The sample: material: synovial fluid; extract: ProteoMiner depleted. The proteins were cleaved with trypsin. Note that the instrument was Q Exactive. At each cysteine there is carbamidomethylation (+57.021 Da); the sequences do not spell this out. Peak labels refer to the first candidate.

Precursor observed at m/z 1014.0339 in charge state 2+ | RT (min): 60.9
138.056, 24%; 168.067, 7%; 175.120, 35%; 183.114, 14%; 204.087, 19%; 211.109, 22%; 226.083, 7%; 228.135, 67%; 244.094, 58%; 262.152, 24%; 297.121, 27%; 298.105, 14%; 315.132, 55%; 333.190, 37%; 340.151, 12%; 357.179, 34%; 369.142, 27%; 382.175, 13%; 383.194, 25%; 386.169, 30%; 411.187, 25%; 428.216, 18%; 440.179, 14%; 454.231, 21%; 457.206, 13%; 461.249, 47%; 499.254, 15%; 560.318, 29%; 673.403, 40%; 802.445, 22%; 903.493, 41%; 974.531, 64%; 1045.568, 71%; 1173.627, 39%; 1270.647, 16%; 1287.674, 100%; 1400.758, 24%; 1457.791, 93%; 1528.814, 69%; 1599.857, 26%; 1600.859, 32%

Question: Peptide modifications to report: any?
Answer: No reportable modification.

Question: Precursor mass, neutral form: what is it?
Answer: Subtract 1.00728 from the m/z and multiply the result by 2: 2026.053 Da.

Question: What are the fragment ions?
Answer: 175.120: y1 +R, 262.152: y2 +S, 333.190: y3 +A, 461.249: y4 +Q, 560.318: y5 +V, 673.403: y6 +L, 802.445: y7 +E, 903.493: y8 +T, 974.531: y9 +A, 1045.568: y10 +A, 1173.627: y11 +Q, 1287.674: y12 +N, 1400.758: y13 +L, 1528.814: y15 +AG, 1599.857: y16 +A, 228.135: b2 +LN, 357.179: b3 +E, 428.216: b4 +A, 499.254: b5 +A, 1270.647: y12-17, 211.109: b2-17, 340.151: b3-17, 411.187: b4-17, 226.083: int(NE-18), 244.094: int(NE), 297.121: int(NEA-18), 315.132: int(NEA), 386.169: int(NEAA), 1600.859: y16 iso1

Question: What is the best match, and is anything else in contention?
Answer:
  LNEAAAGLNQAATELVQASR (prob. 99%)

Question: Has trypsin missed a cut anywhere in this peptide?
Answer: Count: 0.